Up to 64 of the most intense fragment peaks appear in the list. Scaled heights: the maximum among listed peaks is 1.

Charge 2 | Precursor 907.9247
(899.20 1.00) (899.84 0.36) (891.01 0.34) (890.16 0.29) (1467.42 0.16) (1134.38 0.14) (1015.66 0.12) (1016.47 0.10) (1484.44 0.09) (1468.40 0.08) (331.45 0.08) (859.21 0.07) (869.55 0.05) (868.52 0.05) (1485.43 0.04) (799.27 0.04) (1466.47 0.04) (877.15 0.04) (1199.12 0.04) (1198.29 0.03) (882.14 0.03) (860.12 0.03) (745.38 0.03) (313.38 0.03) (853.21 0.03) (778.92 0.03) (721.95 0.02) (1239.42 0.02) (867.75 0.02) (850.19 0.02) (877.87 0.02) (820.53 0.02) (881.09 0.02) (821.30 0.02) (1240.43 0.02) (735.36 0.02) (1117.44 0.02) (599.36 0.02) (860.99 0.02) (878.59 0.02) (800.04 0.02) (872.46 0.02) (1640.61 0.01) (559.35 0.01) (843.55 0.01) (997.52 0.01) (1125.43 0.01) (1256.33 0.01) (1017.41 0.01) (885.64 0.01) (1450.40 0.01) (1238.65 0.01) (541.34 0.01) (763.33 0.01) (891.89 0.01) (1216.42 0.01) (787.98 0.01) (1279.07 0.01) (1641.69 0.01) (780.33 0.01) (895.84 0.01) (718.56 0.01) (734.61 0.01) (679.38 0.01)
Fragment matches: y2 = 331.45 | b13 = 1484.44 | y2-18 = 313.38 | b11-17 = 1239.42 | b13-18 = 1466.47 | b13-17 = 1467.42 | parent-18^2 = 899.20 | parent-17^2 = 899.84 | b11-17 isotope = 1240.43 | b13-17 isotope = 1468.40 | b13 isotope = 1485.43
Putative peptide: QINQQTGAHC(mmts)EIDRR, 0.90
PTMs: methylthio (MMTS) blocking on C10
Elemental formula: C71H119N27O25S2
Monoisotopic mass: 1813.8312 Da
Error: +2.0 ppm
Intensity explained: 49%
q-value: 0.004

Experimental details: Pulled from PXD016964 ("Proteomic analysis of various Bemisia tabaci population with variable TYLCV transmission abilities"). Taxon: Bemisia tabaci. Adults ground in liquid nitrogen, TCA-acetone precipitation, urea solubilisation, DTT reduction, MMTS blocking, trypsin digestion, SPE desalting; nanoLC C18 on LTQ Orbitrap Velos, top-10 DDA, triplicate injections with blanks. Experimental condition: material: whole adult insects; medium: cotton seedlings. Digestion protease: trypsin. Instrument of acquisition: LTQ Orbitrap Velos. Fragment m/z values are accurate only to about 0.5.